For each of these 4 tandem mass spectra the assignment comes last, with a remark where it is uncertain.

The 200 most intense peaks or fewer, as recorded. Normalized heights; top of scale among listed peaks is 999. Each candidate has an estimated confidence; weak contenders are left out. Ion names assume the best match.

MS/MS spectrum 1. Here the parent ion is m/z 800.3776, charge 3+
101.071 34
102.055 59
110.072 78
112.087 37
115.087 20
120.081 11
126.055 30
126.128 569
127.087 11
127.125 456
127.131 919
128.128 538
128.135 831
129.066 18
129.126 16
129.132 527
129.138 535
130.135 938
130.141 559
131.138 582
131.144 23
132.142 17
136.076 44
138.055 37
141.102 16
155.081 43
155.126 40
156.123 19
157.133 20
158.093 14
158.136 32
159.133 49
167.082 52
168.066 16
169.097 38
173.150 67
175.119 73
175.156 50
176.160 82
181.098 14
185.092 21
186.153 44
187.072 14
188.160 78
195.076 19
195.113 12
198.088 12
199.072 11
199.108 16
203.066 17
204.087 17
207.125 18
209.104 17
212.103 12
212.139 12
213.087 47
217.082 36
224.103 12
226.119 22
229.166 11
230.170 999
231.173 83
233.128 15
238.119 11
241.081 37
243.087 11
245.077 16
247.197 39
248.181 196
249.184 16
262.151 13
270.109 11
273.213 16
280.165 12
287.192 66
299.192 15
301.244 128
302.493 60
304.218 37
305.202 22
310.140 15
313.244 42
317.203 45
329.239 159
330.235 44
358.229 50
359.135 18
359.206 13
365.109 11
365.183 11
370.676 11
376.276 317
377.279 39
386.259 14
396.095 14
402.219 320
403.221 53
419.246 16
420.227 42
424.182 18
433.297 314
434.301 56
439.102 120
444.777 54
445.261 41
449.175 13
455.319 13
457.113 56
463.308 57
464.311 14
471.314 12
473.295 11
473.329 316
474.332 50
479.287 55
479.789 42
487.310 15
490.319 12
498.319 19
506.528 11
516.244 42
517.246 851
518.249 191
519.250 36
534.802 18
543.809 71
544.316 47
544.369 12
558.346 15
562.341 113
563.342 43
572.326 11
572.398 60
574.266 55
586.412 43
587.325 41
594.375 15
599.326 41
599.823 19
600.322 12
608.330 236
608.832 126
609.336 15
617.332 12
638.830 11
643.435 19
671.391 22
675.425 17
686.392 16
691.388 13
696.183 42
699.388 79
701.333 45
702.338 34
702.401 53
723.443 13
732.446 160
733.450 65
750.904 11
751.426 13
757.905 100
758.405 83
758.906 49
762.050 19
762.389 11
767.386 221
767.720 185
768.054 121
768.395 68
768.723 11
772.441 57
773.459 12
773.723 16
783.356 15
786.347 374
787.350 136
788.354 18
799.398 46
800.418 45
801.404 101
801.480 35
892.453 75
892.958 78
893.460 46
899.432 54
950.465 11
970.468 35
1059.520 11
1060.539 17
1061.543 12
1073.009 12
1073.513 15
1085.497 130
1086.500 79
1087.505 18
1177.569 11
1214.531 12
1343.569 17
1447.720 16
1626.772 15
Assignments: y1 at 376.276; y2 at 433.297; y3 at 562.341; y4 at 675.425; y5 at 732.446; y6++ at 444.777; b1 at 287.192; b2 at 402.219; b3 at 517.246; b4 at 574.266; b6 at 786.347; b7 at 899.432; b8 at 970.468; b9 at 1085.497; b10 at 1214.531; b11 at 1343.569; y7-H3PO4++ at 479.287; y8-H3PO4++ at 543.809; y9-H3PO4++ at 608.330; y12-H3PO4++ at 757.905; y15-H3PO4++ at 892.453; parent-H3PO4+++ at 767.386; internal GP-CO at 127.087; internal GP at 155.081; internal PD-CO at 185.092; internal AD at 187.072; internal PD at 213.087; internal DE-CO at 217.082; internal DE at 245.077; internal DGP at 270.109; immonium E at 102.055; immonium R-NH3 at 112.087; tag ion at 230.170; reporter at 126.128; reporter at 127.125; reporter at 127.131; reporter at 128.128; reporter at 128.135; reporter at 129.126; reporter at 129.132; reporter at 129.138; reporter at 130.135; reporter at 130.141; reporter at 131.138; reporter at 131.144; reporter iso1 at 132.142; tag ion iso1 at 231.173; y1 iso1 at 377.279; b2 iso1 at 403.221; y2 iso1 at 434.301; y7-H3PO4++ iso1 at 479.789; b3 iso1 at 518.249; b3 iso2 at 519.250; y8-H3PO4++ iso1 at 544.316; y3 iso1 at 563.342; y9-H3PO4++ iso1 at 608.832; y9-H3PO4++ iso2 at 609.336; y5 iso1 at 733.450; y12-H3PO4++ iso1 at 758.405; y12-H3PO4++ iso2 at 758.906; parent-H3PO4+++ iso1 at 767.720; parent-H3PO4+++ iso2 at 768.054; parent-H3PO4+++ iso3 at 768.395; b6 iso1 at 787.350; b6 iso2 at 788.354; y15-H3PO4++ iso1 at 892.958; y15-H3PO4++ iso2 at 893.460; b9 iso1 at 1086.500; b9 iso2 at 1087.505
Call: [+229.1629]-GDDGPDIADEES[+79.9663]RGLEGK[+229.1629] isolated at M+1 (confidence 99%)
Protein match: Histone-lysine N-methyltransferase 2D (KMT2D, O14686)
Species: Homo sapiens
Order not fixed by the main ion series: P5-D6

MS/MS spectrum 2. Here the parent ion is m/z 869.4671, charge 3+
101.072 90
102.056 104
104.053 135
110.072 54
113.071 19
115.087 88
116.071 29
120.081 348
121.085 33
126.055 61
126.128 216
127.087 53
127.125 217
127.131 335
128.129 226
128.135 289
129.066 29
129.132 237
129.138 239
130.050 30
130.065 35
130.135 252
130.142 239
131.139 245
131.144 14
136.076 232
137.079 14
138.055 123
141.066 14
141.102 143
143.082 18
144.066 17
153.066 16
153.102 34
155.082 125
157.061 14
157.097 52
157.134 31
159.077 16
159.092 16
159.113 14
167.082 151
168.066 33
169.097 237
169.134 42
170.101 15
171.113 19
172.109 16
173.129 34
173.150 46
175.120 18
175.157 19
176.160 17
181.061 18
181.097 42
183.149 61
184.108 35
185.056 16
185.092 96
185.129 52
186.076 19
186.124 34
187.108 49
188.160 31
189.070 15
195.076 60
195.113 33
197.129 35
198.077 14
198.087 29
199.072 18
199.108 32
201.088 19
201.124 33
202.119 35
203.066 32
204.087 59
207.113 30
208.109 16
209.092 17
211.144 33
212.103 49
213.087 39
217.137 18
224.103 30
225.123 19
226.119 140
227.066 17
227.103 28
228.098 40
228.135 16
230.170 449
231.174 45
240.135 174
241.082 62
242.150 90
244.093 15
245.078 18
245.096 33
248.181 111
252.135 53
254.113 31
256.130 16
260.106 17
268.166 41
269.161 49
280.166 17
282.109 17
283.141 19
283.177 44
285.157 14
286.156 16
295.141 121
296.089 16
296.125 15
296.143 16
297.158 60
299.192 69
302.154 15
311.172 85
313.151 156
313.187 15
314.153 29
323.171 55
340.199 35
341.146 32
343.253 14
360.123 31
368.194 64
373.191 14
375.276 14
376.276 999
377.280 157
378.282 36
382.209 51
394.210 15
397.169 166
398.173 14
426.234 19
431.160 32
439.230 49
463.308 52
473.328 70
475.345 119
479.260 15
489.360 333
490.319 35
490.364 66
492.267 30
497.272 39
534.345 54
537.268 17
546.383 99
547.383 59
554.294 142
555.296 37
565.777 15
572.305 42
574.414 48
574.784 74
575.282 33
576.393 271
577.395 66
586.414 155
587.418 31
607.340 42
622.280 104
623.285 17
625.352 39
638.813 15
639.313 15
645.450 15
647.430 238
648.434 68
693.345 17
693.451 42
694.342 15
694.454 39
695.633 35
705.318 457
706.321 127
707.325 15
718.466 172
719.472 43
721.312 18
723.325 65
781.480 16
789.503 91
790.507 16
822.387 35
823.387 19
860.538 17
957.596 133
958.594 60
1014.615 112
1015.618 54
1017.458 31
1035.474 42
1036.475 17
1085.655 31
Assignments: y1 at 376.276; y2 at 489.360; y3 at 576.393; y4 at 647.430; y5 at 718.466; y6 at 789.503; y7 at 860.538; y8 at 957.596; y9 at 1014.615; y10 at 1085.655; b1 at 397.169; b3 at 622.280; b4 at 723.325; b7 at 1035.474; b4-H3PO4 at 625.352; b4-H2O at 705.318; b7-H2O at 1017.458; internal AGP at 226.119; internal PAA at 240.135; internal LAG at 242.150; internal AGM at 260.106; internal AAAA at 285.157; internal PSQ-H2O at 295.141; internal AGPA at 297.158; internal GML at 302.154; internal PAAA at 311.172; internal PSQ at 313.151; internal QLA at 313.187; internal LAGM at 373.191; internal PAAAA at 382.209; internal PSQL at 426.234; internal PSQLA at 497.272; internal PSQLAG at 554.294; internal PQTPSQ at 639.313; immonium Q at 101.072; immonium M at 104.053; tag ion at 230.170; reporter at 126.128; reporter at 127.125; reporter at 127.131; reporter at 128.129; reporter at 128.135; reporter at 129.132; reporter at 129.138; reporter at 130.135; reporter at 130.142; reporter at 131.139; reporter at 131.144; tag ion iso1 at 231.174; internal PSQ-H2O iso1 at 296.143; internal PSQ iso1 at 314.153; y1 iso1 at 377.280; y1 iso2 at 378.282; b1 iso1 at 398.173; y2 iso1 at 490.364; internal PSQLAG iso1 at 555.296; y3 iso1 at 577.395; b3 iso1 at 623.285; y4 iso1 at 648.434; b4-H2O iso1 at 706.321; b4-H2O iso2 at 707.325; y5 iso1 at 719.472; y6 iso1 at 790.507; y8 iso1 at 958.594; y9 iso1 at 1015.618; b7 iso1 at 1036.475
Call: [+229.1629]-S[+79.9663]PQTPSQLAGMLAGPAAAASIK[+229.1629] isolated at M+1 (confidence 99%)
Protein match: B-cell CLL/lymphoma 9 protein (BCL9, O00512)
Species: Homo sapiens
Order not fixed by the main ion series: P2-Q3, P5-Q7, L8-L12

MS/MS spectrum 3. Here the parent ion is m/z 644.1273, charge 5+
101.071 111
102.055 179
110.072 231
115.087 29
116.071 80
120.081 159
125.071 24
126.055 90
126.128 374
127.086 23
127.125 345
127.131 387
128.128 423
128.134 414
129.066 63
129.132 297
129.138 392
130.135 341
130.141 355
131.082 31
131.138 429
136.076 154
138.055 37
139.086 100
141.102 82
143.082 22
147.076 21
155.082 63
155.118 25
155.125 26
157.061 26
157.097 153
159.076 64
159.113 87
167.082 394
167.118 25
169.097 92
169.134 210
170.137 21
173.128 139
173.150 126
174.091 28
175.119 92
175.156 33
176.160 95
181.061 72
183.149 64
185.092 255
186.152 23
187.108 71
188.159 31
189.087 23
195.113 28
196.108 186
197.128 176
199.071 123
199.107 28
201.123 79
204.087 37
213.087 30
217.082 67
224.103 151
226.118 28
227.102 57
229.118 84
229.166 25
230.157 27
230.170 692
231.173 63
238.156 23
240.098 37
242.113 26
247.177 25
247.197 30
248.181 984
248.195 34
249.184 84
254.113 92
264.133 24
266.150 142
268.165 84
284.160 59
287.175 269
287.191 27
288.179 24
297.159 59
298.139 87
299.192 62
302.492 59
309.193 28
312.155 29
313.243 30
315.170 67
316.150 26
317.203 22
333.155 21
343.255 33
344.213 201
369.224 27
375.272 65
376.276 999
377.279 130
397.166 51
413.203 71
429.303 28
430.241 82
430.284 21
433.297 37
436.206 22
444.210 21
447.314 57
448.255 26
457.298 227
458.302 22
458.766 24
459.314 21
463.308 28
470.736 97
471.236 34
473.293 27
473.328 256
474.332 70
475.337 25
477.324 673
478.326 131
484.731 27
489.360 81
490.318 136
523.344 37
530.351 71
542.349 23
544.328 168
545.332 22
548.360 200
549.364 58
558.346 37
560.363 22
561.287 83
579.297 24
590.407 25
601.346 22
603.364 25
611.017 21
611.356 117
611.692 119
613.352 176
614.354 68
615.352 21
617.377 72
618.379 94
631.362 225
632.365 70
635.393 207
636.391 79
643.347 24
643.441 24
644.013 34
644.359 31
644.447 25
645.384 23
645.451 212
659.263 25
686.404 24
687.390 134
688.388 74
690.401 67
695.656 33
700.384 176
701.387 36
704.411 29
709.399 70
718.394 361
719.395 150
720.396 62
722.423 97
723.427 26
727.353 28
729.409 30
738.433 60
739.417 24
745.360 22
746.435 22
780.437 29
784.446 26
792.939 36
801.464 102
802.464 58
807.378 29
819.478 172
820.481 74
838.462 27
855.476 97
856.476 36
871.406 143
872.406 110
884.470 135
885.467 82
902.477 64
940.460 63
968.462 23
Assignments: no assignments
Call: unidentified

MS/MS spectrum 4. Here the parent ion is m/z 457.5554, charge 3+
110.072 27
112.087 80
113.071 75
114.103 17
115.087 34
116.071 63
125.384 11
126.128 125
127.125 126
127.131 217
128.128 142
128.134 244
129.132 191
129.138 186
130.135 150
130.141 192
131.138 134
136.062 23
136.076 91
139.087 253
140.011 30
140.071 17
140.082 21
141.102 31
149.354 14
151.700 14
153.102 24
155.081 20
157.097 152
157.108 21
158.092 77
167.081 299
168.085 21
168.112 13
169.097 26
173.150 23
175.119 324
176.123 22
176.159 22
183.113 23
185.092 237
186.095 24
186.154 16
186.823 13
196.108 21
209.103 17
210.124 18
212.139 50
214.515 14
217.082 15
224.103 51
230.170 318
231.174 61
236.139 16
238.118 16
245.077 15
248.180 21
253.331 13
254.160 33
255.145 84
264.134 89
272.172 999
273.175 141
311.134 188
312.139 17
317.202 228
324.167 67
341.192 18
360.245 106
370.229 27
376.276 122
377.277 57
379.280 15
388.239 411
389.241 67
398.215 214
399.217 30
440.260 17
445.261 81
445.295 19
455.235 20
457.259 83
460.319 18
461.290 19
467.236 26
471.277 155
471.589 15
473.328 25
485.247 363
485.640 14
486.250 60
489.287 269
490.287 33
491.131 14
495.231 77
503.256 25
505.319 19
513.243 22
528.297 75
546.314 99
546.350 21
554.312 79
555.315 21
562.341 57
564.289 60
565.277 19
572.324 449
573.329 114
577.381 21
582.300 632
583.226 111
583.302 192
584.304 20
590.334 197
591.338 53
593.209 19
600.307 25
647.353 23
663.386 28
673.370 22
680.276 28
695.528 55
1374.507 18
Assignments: y1 at 175.119; y2 at 272.172; y5 at 583.226; y6 at 680.276; b1 at 317.202; b2 at 388.239; b3 at 489.287; b4 at 590.334; y1-H2O at 157.108; y1-NH3 at 158.092; y2-H2O at 254.160; y2-NH3 at 255.145; y3-H3PO4 at 341.192; y4-H3PO4 at 398.215; y5-H3PO4 at 485.247; y6-H3PO4 at 582.300; b2-H2O at 370.229; b3-H2O at 471.277; b4-H2O at 572.324; b5-H2O at 673.370; a2 at 360.245; a3 at 461.290; a4 at 562.341; internal PS-CO at 157.097; internal PS-H2O at 167.081; internal PS at 185.092; immonium R-NH3 at 112.087; tag ion at 230.170; reporter at 126.128; reporter at 127.125; reporter at 127.131; reporter at 128.128; reporter at 128.134; reporter at 129.132; reporter at 129.138; reporter at 130.135; reporter at 130.141; reporter at 131.138; internal PS-H2O iso1 at 168.085; y1 iso1 at 176.123; internal PS iso1 at 186.095; tag ion iso1 at 231.174; y2 iso1 at 273.175; b2 iso1 at 389.241; y4-H3PO4 iso1 at 399.217; y5-H3PO4 iso1 at 486.250; b3 iso1 at 490.287; b4-H2O iso1 at 573.329; y6-H3PO4 iso1 at 583.302; y6-H3PO4 iso2 at 584.304; b4 iso1 at 591.338
Call: [+229.1629]-SATTTPSGS[+79.9663]PR (confidence 99%)
Protein match: AP2-associated protein kinase 1 (AAK1, Q2M2I8)
Species: Homo sapiens
Order not fixed by the main ion series: S7-S9

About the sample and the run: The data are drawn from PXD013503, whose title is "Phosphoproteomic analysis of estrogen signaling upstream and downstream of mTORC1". The sample analysed here came from Homo sapiens. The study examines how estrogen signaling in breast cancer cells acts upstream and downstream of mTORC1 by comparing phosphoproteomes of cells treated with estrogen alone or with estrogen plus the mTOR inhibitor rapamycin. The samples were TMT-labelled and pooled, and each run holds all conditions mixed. Data were collected on Q Exactive.